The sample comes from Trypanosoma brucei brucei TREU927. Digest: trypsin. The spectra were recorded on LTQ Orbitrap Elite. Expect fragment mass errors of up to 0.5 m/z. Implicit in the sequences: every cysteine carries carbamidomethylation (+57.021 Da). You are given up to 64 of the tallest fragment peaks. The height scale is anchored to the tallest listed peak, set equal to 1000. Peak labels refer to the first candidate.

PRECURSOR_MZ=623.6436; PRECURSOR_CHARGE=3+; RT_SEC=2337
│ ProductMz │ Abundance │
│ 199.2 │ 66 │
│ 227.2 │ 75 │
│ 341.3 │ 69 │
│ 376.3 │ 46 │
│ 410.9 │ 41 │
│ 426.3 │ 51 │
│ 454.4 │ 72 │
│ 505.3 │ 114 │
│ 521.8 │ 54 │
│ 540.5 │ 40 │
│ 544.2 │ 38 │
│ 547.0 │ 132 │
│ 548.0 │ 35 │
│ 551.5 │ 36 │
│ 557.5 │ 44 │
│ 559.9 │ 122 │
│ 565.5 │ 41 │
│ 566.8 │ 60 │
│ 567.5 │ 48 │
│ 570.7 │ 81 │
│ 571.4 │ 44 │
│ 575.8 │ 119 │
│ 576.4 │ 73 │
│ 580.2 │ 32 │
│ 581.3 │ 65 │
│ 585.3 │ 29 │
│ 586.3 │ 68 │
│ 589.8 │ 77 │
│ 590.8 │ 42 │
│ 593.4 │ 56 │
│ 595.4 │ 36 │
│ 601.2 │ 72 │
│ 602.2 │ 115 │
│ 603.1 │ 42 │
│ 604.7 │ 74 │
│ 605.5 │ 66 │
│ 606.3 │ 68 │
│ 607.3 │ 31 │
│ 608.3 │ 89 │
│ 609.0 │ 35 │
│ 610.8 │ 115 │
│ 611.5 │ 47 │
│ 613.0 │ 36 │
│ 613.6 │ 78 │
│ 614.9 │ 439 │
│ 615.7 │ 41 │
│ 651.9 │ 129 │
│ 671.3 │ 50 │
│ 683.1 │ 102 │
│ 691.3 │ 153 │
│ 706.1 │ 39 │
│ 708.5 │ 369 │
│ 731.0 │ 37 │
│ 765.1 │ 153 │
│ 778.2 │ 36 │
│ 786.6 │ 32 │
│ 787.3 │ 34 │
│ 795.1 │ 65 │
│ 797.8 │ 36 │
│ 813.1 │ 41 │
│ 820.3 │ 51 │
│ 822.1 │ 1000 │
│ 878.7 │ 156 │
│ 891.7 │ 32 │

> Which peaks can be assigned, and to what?
a(2) 199.2, b(2) 227.2, b(3) 341.3, y(3) 376.3, b(4) 454.4, y(4) 505.3, y(9)++ 521.8, b(5) 567.5, y(5)-H2O 602.2, y(5)-H2O isotope 603.1, y(11)++ 651.9, b(12)++ 683.1, y(6) 691.3, y(12)++ 708.5, y(13)++ 765.1, y(14)++ 822.1, y(15)++ 878.7

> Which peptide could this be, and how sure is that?
ILNILMEHDVADESNR (firm, 99%)

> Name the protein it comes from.
AAA+ ATPase domain-containing protein (Tb05.28F8.390, Q57W41), residues 257 to 272.

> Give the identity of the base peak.
Identity of m/z 822.1: y(14)++ - the last 14 residues (NILMEHDVADESNR), charge 2+.